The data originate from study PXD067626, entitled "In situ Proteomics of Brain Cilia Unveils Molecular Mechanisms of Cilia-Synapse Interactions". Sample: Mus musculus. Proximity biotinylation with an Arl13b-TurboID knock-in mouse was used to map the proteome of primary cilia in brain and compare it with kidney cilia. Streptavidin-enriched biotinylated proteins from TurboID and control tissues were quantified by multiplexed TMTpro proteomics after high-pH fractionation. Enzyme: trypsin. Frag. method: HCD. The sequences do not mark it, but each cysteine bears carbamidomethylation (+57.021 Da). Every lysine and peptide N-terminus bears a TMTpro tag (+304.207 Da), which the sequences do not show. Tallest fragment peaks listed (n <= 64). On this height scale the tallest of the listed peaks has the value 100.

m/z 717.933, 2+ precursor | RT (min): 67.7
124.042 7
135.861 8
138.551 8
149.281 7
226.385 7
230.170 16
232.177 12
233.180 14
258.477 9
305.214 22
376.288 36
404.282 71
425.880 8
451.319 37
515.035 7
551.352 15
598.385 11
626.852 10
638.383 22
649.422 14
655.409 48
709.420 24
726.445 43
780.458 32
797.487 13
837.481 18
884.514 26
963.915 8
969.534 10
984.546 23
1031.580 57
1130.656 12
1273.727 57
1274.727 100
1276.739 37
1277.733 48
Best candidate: VFSAAGFK - confident, 99%
Calculated mass: 1433.8528 Da; Matched intensity: 56%; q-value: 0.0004; Measured neutral mass: 1433.851 Da; Termini: one end was not made by the enzyme
Assigned peaks: {"y1": 451.319, "y2": 598.385, "y3": 655.409, "y4": 726.445, "y5": 797.487, "y6": 884.514, "y7": 1031.580, "b1": 404.282, "b2": 551.352, "b3": 638.383, "b4": 709.420, "b5": 780.458, "b6": 837.481, "b7": 984.546, "a1": 376.288, "tag ion": 305.214}